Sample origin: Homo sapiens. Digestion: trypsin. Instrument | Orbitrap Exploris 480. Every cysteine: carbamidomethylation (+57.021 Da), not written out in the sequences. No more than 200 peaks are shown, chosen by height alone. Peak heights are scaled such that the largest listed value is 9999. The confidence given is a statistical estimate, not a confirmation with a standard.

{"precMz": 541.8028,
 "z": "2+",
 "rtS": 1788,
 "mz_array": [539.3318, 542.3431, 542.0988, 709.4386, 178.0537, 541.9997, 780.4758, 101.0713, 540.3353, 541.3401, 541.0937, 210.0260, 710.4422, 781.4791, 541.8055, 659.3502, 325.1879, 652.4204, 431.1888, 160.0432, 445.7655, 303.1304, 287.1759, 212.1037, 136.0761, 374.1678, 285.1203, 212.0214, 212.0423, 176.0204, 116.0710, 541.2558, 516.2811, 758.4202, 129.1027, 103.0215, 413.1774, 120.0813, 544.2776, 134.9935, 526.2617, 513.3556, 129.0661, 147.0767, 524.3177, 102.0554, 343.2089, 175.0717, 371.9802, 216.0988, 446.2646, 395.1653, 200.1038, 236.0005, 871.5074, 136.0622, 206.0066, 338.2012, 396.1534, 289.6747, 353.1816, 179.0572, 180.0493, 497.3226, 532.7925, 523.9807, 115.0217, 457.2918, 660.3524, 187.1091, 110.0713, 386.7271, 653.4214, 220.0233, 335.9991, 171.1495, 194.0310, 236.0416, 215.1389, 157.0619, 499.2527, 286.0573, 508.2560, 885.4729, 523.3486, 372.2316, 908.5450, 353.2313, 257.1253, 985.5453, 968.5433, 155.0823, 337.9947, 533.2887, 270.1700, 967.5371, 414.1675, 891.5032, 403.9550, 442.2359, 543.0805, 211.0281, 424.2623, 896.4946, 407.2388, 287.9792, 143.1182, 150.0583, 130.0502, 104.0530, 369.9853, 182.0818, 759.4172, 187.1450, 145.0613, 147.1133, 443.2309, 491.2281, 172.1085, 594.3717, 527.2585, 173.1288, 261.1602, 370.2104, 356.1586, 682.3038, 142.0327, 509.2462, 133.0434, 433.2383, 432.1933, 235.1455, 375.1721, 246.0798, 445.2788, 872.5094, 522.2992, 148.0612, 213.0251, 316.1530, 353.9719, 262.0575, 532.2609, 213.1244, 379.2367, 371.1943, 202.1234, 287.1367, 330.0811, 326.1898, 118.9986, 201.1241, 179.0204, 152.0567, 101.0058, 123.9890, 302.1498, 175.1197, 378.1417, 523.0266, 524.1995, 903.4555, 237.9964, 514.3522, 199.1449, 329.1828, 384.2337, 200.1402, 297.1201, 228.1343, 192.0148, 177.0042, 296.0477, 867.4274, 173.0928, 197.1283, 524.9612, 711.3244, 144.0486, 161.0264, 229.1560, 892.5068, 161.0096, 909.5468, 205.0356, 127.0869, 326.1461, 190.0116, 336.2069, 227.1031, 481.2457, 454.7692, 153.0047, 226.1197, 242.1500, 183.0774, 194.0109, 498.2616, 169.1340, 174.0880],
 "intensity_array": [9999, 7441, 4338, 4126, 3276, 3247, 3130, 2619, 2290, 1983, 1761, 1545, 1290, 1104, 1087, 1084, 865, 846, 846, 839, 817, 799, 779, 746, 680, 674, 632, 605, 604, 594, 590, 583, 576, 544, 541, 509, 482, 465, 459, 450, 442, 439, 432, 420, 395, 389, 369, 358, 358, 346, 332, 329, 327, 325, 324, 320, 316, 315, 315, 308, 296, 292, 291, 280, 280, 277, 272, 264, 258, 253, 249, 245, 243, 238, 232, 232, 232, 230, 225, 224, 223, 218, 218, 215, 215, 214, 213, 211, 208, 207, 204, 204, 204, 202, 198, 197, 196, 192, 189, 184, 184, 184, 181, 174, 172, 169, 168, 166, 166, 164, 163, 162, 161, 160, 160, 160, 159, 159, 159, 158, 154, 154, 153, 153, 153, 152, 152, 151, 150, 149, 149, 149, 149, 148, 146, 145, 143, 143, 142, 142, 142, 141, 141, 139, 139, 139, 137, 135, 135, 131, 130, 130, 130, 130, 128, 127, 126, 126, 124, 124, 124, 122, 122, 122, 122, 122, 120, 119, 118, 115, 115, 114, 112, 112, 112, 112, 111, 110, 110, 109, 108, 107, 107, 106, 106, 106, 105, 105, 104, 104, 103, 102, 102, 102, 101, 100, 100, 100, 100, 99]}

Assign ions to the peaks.
116.0710 y1 +P, 187.1091 y2 +A, 343.2089 y3 +R, 539.3318 y5 +PV, 270.1700 y5^2+, 652.4204 y6 +I, 709.4386 y7 +G, 780.4758 y8 +A, 908.5450 y9 +Q, 454.7692 y9^2+, 175.0717 b2 +SS, 303.1304 b3 +Q, 374.1678 b4 +A, 431.1888 b5 +G, 544.2776 b6 +I, 896.4946 b9 +PVR, 967.5371 b10 +A, 522.2992 y5-NH3, 891.5032 y9-NH3, 157.0619 b2-H2O, 285.1203 b3-H2O, 356.1586 b4-H2O, 413.1774 b5-H2O, 414.1675 b5-NH3, 526.2617 b6-H2O, 147.0767 a2, 516.2811 a6, 532.7925 parent-H2O^2+, 541.8055 parent^2+, 129.0661 int(AG), 169.1340 int(PV-CO), 172.1085 int(QA-CO), 197.1283 int(PV), 200.1038 int(QA), 216.0988 int(SQ), 242.1500 int(AGI), 257.1253 int(QAG), 287.1367 int(SQA), 353.2313 int(PVR), 370.2104 int(QAGI), 101.0713 Imm-Q, 375.1721 b4 isotope, 432.1933 b5 isotope, 540.3353 y5 isotope, 653.4214 y6 isotope, 710.4422 y7 isotope, 781.4791 y8 isotope, 892.5068 y9-NH3 isotope, 909.5468 y9 isotope, 968.5433 b10 isotope

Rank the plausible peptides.
1. SSQAGIPVRAP (0.99)

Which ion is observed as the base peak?
The peak at m/z 539.3318 is y5: the last 5 residues (PVRAP), charge 1+.

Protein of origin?
Neuropeptide W (NPW, Q8N729), residues 105 to 115.

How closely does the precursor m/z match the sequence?
Compared with the calculated m/z (541.8013), the error amounts to +2.8 ppm.